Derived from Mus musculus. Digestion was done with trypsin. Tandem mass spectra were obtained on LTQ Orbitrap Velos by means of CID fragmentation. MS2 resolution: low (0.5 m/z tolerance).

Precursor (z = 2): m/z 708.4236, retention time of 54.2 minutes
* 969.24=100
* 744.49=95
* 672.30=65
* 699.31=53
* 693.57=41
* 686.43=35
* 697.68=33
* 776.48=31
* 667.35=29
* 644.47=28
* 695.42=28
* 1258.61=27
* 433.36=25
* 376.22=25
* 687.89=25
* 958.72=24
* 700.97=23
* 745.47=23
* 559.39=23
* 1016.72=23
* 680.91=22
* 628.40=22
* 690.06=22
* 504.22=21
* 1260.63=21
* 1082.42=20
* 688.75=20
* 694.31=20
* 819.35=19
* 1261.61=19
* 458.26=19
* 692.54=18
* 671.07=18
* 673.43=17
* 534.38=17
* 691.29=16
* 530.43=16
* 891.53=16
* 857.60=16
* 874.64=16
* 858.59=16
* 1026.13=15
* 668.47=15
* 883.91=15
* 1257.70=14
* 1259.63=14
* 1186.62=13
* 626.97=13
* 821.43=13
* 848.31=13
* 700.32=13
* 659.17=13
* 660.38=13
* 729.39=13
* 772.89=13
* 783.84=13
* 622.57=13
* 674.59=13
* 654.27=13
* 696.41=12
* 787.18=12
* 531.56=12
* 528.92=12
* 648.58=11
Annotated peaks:
376.22: y1
433.36: y2
458.26: b1
534.38: y3
559.39: b2
644.47: a3
654.27: b3-H2O
672.30: b3
673.43: b3 isotope
699.31: p-H2O^2
744.49: y5
745.47: y5 isotope
857.60: y6
958.72: y7
Best match: (+229.16)-C(+125.05)TLPLTGK(+229.16) - high
Molecular formula: C58[13C]8H112N12[15N]2O17S
Calculated monoisotopic mass: 1414.8260 Da
Error: +4.7 ppm
Backbone bonds with an ion: 6 of 7
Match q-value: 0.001
Protein: Succinyl-CoA:3-ketoacid coenzyme A transferase 1, mitochondrial (Oxct1, Q9D0K2)
Protein's organism: Mus musculus
Neutral mass: 1414.833 Da